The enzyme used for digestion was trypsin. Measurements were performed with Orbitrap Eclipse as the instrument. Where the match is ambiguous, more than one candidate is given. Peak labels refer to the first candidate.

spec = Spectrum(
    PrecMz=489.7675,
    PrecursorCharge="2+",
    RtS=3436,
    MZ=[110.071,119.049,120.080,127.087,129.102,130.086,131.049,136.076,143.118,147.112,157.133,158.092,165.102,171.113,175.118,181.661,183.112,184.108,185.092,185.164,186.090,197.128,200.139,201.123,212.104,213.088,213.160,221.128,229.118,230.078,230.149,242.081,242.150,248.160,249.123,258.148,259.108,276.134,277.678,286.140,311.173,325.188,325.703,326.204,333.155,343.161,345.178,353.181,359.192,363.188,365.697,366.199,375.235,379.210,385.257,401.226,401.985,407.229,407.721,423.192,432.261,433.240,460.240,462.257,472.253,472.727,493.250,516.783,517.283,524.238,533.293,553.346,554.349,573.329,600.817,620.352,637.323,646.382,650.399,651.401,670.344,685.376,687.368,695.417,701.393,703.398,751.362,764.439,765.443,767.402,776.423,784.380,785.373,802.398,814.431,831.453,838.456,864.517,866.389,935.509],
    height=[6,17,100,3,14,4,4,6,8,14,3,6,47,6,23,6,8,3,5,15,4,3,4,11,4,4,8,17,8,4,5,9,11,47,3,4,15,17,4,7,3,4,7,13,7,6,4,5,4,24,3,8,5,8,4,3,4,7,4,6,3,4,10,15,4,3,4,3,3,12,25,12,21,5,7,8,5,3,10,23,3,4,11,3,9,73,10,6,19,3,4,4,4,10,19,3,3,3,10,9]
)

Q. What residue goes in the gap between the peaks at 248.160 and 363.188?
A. The match is aspartate (D): gap 115.028, residue mass 115.027.

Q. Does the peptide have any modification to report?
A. Nope.

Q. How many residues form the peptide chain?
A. It contains 9 residues.

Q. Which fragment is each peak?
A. 147.112 -> y1+ +K, 248.160 -> y2+ +T, 363.188 -> y3+ +D, 462.257 -> y4+ +V, 533.293 -> y5+ +A, 646.382 -> y6+ +L, 703.398 -> y7+ +G, 831.453 -> y8+ +Q, 276.134 -> b2+ +FQ, 333.155 -> b3+ +G, 517.283 -> b5+ +LA, 129.102 -> y1-H2O+, 130.086 -> y1-NH3+, 230.149 -> y2-H2O+, 345.178 -> y3-H2O+, 258.148 -> y5-H2O++, 814.431 -> y8-NH3+, 407.229 -> y8-H2O++, 407.721 -> y8-NH3++, 259.108 -> b2-NH3+, 242.150 -> GLA internal, 286.140 -> AVD internal, 120.080 -> immonium F

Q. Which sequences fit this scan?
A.
1. FQGLAVDTK, 0.99
Another precursor seems to contribute: IVNPPAPLR (2+), giving 175.118 -> y1+, 213.160 -> b2+, 385.257 -> y3+, 553.346 -> y5+, 650.399 -> y6+, 764.439 -> y7+